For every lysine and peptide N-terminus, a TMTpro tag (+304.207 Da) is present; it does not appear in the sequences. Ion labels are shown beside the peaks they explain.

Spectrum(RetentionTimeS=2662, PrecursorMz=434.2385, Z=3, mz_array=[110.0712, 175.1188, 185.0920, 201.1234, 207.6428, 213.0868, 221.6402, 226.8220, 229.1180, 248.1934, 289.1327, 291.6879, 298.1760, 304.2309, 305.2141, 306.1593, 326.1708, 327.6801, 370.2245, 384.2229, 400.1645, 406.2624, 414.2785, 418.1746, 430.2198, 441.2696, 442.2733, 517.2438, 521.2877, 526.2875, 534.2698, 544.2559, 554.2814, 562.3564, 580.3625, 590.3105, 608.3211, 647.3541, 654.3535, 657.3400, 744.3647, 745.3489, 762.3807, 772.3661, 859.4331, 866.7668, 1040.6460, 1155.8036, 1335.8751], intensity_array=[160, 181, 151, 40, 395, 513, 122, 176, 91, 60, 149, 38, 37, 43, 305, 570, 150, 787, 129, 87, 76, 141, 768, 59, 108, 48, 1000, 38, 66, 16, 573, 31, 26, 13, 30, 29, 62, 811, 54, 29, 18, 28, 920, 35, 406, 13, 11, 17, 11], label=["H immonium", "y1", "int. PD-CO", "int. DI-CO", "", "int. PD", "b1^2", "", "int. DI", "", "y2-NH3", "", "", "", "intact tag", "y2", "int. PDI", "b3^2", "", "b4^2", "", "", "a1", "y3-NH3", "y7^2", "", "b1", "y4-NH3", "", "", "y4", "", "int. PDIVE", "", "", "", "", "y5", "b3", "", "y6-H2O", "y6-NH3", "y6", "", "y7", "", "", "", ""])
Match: HPDIVEMR
Est. probability: 99%
Molecular formula: C50[13C]7H94N14[15N]2O16S; Theoretical neutral mass: 1299.6930 Da; Error: +0.5 ppm; Intensity explained: 84%; Organism: Bdellovibrio bacteriovorus

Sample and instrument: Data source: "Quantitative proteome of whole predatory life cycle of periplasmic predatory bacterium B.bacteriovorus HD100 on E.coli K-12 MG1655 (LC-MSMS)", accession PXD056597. Sample species: Bdellovibrio bacteriovorus HD100. Sample details: strain: HD100 and K-12 MG1655; material: cell pellet; genotype: wild type; medium: Ca/HEPES buffer. Digestion protease: trypsin. For these measurements the instrument was Orbitrap Fusion Lumos.